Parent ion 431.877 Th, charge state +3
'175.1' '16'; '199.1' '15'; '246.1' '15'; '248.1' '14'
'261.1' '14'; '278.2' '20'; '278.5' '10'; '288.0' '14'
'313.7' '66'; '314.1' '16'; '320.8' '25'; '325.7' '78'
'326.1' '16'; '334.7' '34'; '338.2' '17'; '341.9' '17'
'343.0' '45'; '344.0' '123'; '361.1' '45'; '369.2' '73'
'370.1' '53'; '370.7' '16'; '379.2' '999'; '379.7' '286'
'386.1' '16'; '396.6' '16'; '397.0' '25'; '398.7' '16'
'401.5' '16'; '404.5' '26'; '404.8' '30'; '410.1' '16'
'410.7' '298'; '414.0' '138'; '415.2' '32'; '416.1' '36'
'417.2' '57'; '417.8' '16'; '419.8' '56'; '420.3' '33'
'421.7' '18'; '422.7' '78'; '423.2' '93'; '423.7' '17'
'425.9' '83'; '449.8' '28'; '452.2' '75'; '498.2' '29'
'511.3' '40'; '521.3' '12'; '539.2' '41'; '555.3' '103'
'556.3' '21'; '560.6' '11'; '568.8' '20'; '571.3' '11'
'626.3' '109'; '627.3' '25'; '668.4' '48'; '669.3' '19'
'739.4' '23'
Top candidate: [+304.2071]-M[+15.9949]SEAGEGHR [99%]
Modified residues: a TMTpro tag on the N-terminus and oxidation on M1 | Molecular formula: C45[13C]7H85N15[15N]2O19S | Matched intensity: 20% | From protein: Quinone oxidoreductase (KY5_4126, A0A291QCE0) | Residues: 302-310 | Residues the ladder does not order: G7-R9
Fragment annotation: y3 +GHR (369.2) | y4 +E (498.2) | y5 +G (555.3) | y6 +A (626.3) | y6^2 (313.7) | b1 +[+304.2071]-M[+15.9949] (452.2) | b2 +S (539.2) | b3 +E (668.4) | b4 +A (739.4) | a2 (511.3) | p-H2O^3 (425.9) | y5 isotope (556.3) | y6 isotope (627.3) | b3 isotope (669.3)

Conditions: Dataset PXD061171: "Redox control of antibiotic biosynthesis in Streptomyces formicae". The specimen is from Streptomyces formicae. The sample: material: whole-cell biomass; medium: SFM agar; time: 5 days growth. Protease for the digest: trypsin. The mass spectrometer used was Orbitrap Eclipse, with CID as the fragmentation method. MS2 resolution: low (0.5 m/z tolerance).